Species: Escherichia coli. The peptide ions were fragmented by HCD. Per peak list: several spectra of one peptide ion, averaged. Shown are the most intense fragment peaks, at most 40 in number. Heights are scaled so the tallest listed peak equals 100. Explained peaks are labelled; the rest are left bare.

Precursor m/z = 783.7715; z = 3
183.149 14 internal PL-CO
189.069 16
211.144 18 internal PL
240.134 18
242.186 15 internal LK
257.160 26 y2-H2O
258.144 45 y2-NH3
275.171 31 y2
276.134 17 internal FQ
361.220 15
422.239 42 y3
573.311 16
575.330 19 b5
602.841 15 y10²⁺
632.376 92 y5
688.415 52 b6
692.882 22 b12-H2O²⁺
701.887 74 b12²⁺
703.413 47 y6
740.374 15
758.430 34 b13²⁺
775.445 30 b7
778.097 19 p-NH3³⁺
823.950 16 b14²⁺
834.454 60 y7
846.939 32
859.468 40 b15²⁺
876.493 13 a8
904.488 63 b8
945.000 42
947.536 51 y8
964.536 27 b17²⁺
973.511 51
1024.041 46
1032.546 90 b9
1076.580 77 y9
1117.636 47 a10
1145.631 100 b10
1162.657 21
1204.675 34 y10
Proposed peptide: LRAYALSEQLKEIMAPLFQK
How sure: 0.99
Molecular formula: C108H177N27O29S; Explained intensity: 82%; Bond coverage: 13 of 19